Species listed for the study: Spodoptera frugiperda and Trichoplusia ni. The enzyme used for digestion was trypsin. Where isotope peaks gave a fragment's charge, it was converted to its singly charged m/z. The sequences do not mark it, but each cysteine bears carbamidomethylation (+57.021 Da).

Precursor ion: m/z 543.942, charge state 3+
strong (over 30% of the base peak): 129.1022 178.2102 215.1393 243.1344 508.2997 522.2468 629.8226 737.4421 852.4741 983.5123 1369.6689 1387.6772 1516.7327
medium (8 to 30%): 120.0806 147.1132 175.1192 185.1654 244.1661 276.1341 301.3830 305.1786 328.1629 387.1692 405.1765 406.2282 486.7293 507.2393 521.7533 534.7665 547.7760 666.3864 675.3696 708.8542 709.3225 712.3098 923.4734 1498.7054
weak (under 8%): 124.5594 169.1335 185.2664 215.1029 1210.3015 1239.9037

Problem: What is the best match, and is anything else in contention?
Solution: LEEFQMDTKPVHR
Estimated probability: 0.99

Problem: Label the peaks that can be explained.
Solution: 1387.68 -> y11 | 508.30 -> y4 | 1516.73 -> y12 | 215.14 -> a2 | 1369.67 -> y11-H2O | 737.44 -> y6 | 983.51 -> y8 | 629.82 -> y10^2+ | 852.47 -> y7 | 243.13 -> b2 | 175.12 -> y1 | 1498.71 -> y12-H2O | 547.78 -> y9-NH3^2+ | 405.18 -> int(EFQ) | 387.17 -> int(EFQ-H2O) | 120.08 -> immonium F | 276.13 -> int(FQ)

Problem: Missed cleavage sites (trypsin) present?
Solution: There are none.

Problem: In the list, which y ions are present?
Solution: y1, y4, y6, y7, y8, y10, y11 and y12.